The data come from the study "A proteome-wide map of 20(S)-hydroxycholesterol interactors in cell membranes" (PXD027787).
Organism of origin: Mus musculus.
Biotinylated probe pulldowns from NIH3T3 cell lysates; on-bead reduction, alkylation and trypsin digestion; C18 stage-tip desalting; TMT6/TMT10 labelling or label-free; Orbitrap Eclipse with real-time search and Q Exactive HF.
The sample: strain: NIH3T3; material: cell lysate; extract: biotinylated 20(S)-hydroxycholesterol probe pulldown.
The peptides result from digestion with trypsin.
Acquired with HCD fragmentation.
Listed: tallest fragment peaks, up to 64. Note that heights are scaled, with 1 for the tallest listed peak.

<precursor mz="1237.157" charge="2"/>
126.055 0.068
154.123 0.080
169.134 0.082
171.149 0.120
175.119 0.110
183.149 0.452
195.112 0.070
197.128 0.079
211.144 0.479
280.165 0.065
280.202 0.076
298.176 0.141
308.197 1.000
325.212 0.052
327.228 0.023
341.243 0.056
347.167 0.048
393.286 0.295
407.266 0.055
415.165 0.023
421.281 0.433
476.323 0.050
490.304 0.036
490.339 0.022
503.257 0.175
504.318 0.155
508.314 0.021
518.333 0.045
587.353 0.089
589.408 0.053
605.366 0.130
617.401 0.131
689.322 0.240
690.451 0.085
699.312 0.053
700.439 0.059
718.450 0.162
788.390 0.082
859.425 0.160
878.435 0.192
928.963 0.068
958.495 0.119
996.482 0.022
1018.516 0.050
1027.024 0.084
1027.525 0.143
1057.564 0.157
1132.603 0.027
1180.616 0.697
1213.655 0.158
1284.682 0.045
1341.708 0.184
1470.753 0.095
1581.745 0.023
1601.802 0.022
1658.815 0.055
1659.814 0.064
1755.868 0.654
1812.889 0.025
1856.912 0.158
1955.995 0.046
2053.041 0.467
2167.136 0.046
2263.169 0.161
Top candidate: LPPLPVTPGMEGAGVVVAVGEGVGDR
Confidence: 99%
Mods: none
Bonds covered: 21 of 25
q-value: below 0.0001
Protein: Synaptic vesicle membrane protein VAT-1 homolog (Vat1, Q62465)
Neutral mass: 2472.299 Da
Explained peaks:
internal-PV-CO	169.13
y1	175.12
a2	183.15
internal-PP	195.11
internal-PV	197.13
b2	211.14
internal-PVT-H2O	280.17
a3	280.20
internal-PVT	298.18
b3	308.20
y3	347.17
a4	393.29
internal-PLPV	407.27
internal-PGME	415.17
b4	421.28
a5	490.34
y5	503.26
internal-PPLPV	504.32
internal-PLPVT	508.31
b5	518.33
a6	589.41
internal-PPLPVT	605.37
b6	617.40
y7	689.32
a7	690.45
b7-H2O	700.44
b7	718.45
y8	788.39
y9	859.43
y19²⁺	878.44
y20²⁺	928.96
y10	958.50
y22-NH3²⁺	1018.52
y22²⁺	1027.02
y22²⁺ 13C	1027.53
y11	1057.56
b11	1132.60
y25²⁺	1180.62
y13	1213.66
y14	1284.68
y15	1341.71
y16	1470.75
y17	1601.80
y18	1658.82
y18 13C	1659.81
y19	1755.87
y20	1856.91
y21	1956.00
y22	2053.04
y24	2263.17